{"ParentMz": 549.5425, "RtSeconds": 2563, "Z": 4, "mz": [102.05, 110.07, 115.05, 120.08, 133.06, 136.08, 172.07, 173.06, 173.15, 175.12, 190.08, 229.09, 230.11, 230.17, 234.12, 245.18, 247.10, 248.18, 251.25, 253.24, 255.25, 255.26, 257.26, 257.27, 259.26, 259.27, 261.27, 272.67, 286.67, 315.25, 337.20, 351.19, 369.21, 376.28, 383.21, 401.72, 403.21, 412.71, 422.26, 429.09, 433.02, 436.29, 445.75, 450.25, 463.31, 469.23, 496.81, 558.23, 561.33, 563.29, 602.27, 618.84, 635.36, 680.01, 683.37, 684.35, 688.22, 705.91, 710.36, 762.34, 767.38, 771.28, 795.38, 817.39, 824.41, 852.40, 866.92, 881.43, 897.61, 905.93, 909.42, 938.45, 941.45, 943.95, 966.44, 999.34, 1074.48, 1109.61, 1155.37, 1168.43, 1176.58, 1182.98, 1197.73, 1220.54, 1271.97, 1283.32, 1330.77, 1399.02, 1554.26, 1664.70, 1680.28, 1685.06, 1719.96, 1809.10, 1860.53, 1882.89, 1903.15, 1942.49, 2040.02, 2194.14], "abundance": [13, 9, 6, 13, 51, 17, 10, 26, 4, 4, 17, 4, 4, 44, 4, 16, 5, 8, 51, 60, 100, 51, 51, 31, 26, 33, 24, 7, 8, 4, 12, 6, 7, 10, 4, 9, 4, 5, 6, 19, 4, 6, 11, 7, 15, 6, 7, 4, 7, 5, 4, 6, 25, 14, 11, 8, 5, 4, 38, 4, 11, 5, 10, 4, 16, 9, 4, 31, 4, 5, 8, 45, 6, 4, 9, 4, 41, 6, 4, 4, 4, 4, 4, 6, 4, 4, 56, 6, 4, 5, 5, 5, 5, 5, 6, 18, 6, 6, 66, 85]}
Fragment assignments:
ion	m/z
y1+	376.28
y2+	463.31
y4+	635.36
y5++	496.81
y6++	561.33
y7++	618.84
y8++	683.37
b3++	286.67
b4++	351.19
b7+	1074.48
b8++	602.27
b11++	866.92
b4-NH3+	684.35
b6-H2O+	941.45
imm(E)	102.05
tag ion	230.17
Leading candidate: [TMT6plex]-RGEEEEDEK[TMT6plex]GDSK[TMT6plex]
Probability correct: 0.90
Modified residues: a TMT 6/10/11-plex tag on the N-terminus, a TMT 6/10/11-plex tag on K9 and a TMT 6/10/11-plex tag on K13 | Calculated mass: 2194.1322 Da | Precursor error: +4.0 ppm | Cleavages seen: 9 of 12 | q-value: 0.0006 | From protein: Golgi phosphoprotein 3b (A0A3Q2G7Y7) | Position in protein: 40-52 | Organism: Cyprinodon variegatus | Measured neutral mass: 2194.141 Da | Stretches of unproven order: R1-E3, G10-D11

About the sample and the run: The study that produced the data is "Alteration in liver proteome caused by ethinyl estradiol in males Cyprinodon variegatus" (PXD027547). Taxon: Cyprinodon variegatus. The study asks how the synthetic estrogen ethinyl estradiol changes the liver proteome of adult male sheepshead minnow. Fish were exposed to 100 ng/L ethinyl estradiol or a DMSO solvent control for 7 days. Five pools per treatment, each of three fish, were labelled in one TMT10-plex set and split into 8 fractions. Recorded for this sample: run type: fraction series; material: liver; sex: male; TMT mix: 5 ethinyl estradiol 100 ng/L pools and 5 solvent control (DMSO) pools; time: 7 days exposure. Proteins were proteolysed with trypsin. The mass spectrometer was LTQ Orbitrap Elite.